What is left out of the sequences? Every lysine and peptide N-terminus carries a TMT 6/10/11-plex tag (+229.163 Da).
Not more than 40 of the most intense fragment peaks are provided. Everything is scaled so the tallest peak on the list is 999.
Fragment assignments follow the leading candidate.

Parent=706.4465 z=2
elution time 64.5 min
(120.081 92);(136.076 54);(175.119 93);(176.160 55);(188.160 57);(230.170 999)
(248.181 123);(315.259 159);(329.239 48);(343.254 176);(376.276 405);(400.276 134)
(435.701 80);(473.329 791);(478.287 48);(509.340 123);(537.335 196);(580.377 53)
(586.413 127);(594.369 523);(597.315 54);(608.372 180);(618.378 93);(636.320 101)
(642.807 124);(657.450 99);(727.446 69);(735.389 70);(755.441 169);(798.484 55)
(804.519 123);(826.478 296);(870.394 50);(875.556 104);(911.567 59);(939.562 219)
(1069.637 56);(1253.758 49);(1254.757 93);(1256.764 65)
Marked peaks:
m/z 376.276: y1
m/z 473.329: y2
m/z 586.413: y3
m/z 657.450: y4
m/z 804.519: y5
m/z 875.556: y6
m/z 1069.637: y8
m/z 343.254: b1
m/z 400.276: b2
m/z 537.335: b3
m/z 608.372: b4
m/z 755.441: b5
m/z 826.478: b6
m/z 939.562: b7
m/z 315.259: a1
m/z 509.340: a3
m/z 580.377: a4
m/z 727.446: a5
m/z 798.484: a6
m/z 911.567: a7
m/z 120.081: F immonium
m/z 230.170: intact tag
Suggested sequence: IGHAFALPK (0.99)
Modifications: only the fixed ones
Intensity explained: 72%
Backbone bonds with an ion: 8 of 8
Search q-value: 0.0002
Taxon: Drosophila melanogaster
Residues whose order the peaks leave open: none

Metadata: The origin of the sample is Drosophila melanogaster. Proteins were digested with trypsin. Fragmentation: HCD; instrument: Orbitrap Fusion.